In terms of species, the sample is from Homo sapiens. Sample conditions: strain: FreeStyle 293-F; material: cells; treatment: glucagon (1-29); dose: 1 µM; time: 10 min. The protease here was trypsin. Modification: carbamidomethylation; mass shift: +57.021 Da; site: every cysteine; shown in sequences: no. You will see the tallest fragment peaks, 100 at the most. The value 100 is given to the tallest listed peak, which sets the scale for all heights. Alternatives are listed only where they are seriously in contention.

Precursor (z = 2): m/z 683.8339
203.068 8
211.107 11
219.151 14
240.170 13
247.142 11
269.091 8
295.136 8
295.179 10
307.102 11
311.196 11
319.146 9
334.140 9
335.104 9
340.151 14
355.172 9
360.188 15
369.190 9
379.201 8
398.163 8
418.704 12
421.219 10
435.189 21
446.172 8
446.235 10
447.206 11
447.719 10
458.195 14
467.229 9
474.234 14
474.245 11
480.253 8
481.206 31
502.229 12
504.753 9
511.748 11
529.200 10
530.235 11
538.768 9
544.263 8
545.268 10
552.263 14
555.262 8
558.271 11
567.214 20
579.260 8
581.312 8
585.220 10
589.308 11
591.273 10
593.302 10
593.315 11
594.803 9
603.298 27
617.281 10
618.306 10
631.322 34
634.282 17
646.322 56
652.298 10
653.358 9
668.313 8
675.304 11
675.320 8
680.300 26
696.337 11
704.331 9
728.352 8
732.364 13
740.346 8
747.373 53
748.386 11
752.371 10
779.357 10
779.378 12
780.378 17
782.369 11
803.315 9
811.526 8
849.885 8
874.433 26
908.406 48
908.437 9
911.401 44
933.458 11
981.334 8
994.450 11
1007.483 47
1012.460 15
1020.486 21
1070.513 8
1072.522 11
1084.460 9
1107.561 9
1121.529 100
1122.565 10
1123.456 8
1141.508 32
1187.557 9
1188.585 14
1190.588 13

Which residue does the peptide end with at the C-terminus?
That is asparagine (N).

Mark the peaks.
360.188 y3, 567.214 b5, 680.300 b6, 779.378 b7, 908.406 b8, 1007.483 b9, 1121.529 b10, 552.263 b10-H2O²⁺, 675.320 precursor-NH3²⁺

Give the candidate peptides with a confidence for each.
  ENDAHLVEVNLN (confident, 98%)

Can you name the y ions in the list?
y3.

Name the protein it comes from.
Tropomodulin-3 (TMOD3, Q9NYL9), residues 195 to 206.

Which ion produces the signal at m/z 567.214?
The annotation at m/z 567.214 is b5, which stands for the first 5 residues (ENDAH), charge 1+.